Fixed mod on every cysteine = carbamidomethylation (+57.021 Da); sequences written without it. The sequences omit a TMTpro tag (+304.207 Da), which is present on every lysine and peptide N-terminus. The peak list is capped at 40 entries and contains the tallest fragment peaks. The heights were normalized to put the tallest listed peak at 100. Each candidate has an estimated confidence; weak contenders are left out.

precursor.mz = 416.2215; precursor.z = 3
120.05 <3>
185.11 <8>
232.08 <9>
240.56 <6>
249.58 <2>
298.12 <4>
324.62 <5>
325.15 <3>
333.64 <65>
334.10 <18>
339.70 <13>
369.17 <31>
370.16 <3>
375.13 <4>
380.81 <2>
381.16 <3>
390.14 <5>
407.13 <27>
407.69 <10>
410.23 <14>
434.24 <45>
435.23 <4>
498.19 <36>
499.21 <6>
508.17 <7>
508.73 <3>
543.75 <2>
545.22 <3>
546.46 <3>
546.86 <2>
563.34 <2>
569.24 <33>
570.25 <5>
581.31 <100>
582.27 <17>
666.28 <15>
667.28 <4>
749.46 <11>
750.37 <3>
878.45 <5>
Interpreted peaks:
  232.08 y2 +GR
  369.17 y3 +H
  185.11 y3(2+)
  498.19 y4 +E
  249.58 y4(2+)
  569.24 y5 +A
  666.28 y6 +P
  333.64 y6(2+)
  407.13 y7(2+) +F
  434.24 b1 +E
  581.31 b2 +F
  339.70 b3(2+) +P
  749.46 b4 +A
  375.13 b4(2+)
  878.45 b5 +E
  508.17 b6(2+) +H
  240.56 y4-H2O(2+)
  324.62 y6-H2O(2+)
  563.34 b2-H2O
  410.23 parent-H2O(3+)
  120.05 Imm-F
  370.16 y3 M+1
  435.23 b1 M+1
  570.25 y5 M+1
  582.27 b2 M+1
  667.28 y6 M+1
  750.37 b4 M+1
Peptide call: EFPAEHGR
Confidence: 0.99
Other contenders: none found
Molecular formula: C49[13C]7H84N14[15N]2O16
Error: -0.0 ppm
Intensity explained: 88%
Bond coverage: 6 of 7
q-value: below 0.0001
From protein: Uncharacterized protein (KY5_0409c, A0A291Q1P1)
Protein's organism: Streptomyces formicae
Measured neutral mass: 1245.643 Da
Residues whose order the peaks leave open: G7-R8

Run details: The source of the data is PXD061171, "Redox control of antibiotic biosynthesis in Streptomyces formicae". Taxon: Streptomyces formicae. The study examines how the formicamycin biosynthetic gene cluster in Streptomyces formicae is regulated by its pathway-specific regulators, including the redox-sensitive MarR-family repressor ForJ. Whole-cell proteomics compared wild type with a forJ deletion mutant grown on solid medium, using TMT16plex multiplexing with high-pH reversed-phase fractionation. Conditions of this sample: material: whole-cell biomass; medium: SFM agar; time: 5 days growth. Enzymatic digestion was performed using trypsin. For these measurements the instrument was Orbitrap Eclipse and fragmentation was done by CID. The fragment scans are low resolution (about ±0.5 m/z).